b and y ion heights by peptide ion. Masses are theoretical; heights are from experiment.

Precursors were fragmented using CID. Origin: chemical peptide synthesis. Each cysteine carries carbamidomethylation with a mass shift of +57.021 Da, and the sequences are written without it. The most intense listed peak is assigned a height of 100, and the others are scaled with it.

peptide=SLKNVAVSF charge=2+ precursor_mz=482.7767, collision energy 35
166.086	21	y1
201.123	5	b2
253.118	78	y2
329.218	1	b3
352.187	9	y3
356.721	3	b7(2+)
382.719	5	y7(2+)
400.237	20	b8(2+)
423.224	7	y4
542.330	11	b5
613.367	15	b6
636.335	2	y6
712.435	100	b7
764.430	13	y7
799.467	23	b8

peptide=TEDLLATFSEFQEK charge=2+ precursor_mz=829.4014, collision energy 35
276.155	5	y2
346.124	17	b3
404.214	8	y3
459.209	12	b4
551.282	26	y4
572.293	26	b5
643.330	23	b6
680.325	24	y5
714.356	2	y12(2+)
744.377	18	b7
767.357	73	y6
778.878	1	y13(2+)
891.446	16	b8
914.425	61	y7
978.478	6	b9
1015.473	89	y8
1086.510	100	y9
1107.520	6	b10
1199.594	28	y10
1254.589	7	b11
1312.678	4	y11
1382.647	7	b12
1427.705	6	y12
1511.690	5	b13

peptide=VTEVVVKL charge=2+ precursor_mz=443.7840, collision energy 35
132.102	16	y1
201.123	51	b2
229.670	3	y4(2+)
260.197	33	y2
279.205	1	y5(2+)
330.166	29	b3
343.726	7	y6(2+)
359.265	37	y3
378.237	98	b7(2+)
394.250	8	y7(2+)
429.234	38	b4
458.334	32	y4
528.303	33	b5
557.402	36	y5
627.371	79	b6
686.445	100	y6
755.466	82	b7
787.492	18	y7

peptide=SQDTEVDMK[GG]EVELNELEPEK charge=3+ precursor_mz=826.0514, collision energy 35
276.155	3	y2
308.171	1	y5(2+)
331.125	9	b3
372.692	6	y6(2+)
373.208	92	y3
429.714	3	y7(2+)
432.173	8	b4
486.256	6	y8(2+)
502.251	58	y4
550.777	6	y9(2+)
561.215	13	b5
574.748	3	b9(2+)
600.311	12	y10(2+)
615.335	28	y5
639.269	11	b10(2+)
660.284	26	b6
664.833	7	y11(2+)
688.804	27	b11(2+)
744.377	34	y6
753.325	16	b12(2+)
775.310	25	b7
785.902	30	y12(2+)
809.867	16	b13(2+)
851.422	19	y13(2+)
858.420	62	y7
866.888	5	b14(2+)
906.351	18	b8
908.935	35	y14(2+)
931.410	33	b15(2+)
958.469	40	y15(2+)
971.504	33	y8
987.952	73	b16(2+)
1022.991	41	y16(2+)
1052.473	53	b17(2+)
1073.515	26	y17(2+)
1100.547	48	y9
1131.028	100	y18(2+)
1148.489	7	b9
1165.521	18	b19(2+)
1195.057	1	y19(2+)
1199.615	12	y10
1277.531	9	b10
1328.658	11	y11
1376.600	7	b11
1505.642	5	b12
1618.726	2	b13

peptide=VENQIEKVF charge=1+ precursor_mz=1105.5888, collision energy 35
393.250	1	y3
471.220	4	b4
522.292	2	y4
584.304	8	b5
635.376	1	y5
713.346	9	b6
841.441	9	b7
877.478	5	y7
940.510	100	b8

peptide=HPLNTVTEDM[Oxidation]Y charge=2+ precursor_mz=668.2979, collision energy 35
235.119	10	b2
329.117	19	y2
348.203	3	b3
444.144	37	y3
462.246	7	b4
504.243	23	b9(2+)
563.294	11	b5
573.186	14	y4
577.761	100	b10(2+)
662.362	15	b6
674.234	18	y5
763.410	46	b7
773.302	6	y6
874.350	10	y7
892.452	50	b8
988.393	4	y8
1007.479	27	b9
1101.477	3	y9
1154.515	17	b10